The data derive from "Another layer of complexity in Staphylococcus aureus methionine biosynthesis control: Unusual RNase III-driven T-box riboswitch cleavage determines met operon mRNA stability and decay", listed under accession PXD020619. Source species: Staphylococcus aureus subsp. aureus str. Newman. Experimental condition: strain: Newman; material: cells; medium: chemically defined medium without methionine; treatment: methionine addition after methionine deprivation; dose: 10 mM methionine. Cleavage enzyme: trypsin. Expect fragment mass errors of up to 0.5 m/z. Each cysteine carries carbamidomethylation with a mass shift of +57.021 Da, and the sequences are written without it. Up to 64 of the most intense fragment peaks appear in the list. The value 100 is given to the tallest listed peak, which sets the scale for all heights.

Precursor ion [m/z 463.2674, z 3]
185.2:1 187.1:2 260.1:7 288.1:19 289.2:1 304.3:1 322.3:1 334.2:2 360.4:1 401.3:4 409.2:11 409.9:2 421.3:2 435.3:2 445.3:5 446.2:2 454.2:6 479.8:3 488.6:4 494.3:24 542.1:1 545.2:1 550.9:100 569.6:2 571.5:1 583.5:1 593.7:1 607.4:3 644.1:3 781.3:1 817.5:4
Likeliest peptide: TWIGIPLWVHR[Label:13C(6)15N(4)], 0.99
PTMs: a heavy SILAC label on R11
Chemical formula: C62[13C]6H100N14[15N]4O13
Mass error: +0.3 ppm
Backbone bonds with an ion: 6 of 10
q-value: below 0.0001
Protein: Uncharacterized protein (NWMN_0039, A0A0H3K673)
Species: Staphylococcus aureus
Stretches of unproven order: G4-I5, P6-L7, V9-R11
Marked peaks:
ion	m/z
a2	260.1
b2	288.1
b3	401.3
y6++	409.2
y3	421.3
y8++	494.3
y9++	550.9
y4	607.4
y10++	644.1
y6	817.5